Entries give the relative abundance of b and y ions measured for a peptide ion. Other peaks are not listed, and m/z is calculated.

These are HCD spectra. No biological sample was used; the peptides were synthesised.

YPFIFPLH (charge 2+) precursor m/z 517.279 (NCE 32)
{156.0768, 999} [y1]; {261.1234, 230} [b2]; {269.1608, 110} [y2]; {366.2136, 959} [y3]
{387.2209, 20} [y6²⁺]; {408.1918, 130} [b3]; {435.7473, 579} [y7²⁺]; {513.2820, 579} [y4]
{521.2758, 40} [b4]; {626.3661, 310} [y5]; {668.3442, 40} [b5]; {773.4344, 500} [y6]
{870.4872, 110} [y7]

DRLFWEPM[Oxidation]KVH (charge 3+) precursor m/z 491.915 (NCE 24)
{156.0768, 195} [y1]; {314.1678, 999} [y5²⁺]; {359.6872, 195} [b5²⁺]; {383.2401, 49} [y3]
{385.2194, 49} [b3]; {424.2085, 97} [b6²⁺]; {530.2755, 73} [y4]; {532.2878, 414} [b4]
{627.3283, 804} [y5]; {659.8343, 97} [b10²⁺]; {718.3671, 560} [b5]; {756.3709, 24} [y6]
{847.4097, 366} [b6]

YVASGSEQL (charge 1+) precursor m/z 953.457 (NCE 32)
{260.1605, 819} [y2]; {263.1390, 999} [b2]; {334.1761, 430} [b3]; {389.2031, 140} [y3]
{421.2082, 80} [b4]; {476.2351, 90} [y4]; {478.2296, 120} [b5]; {565.2617, 180} [b6]
{620.2886, 320} [y6]; {691.3257, 310} [y7]; {694.3043, 210} [b7]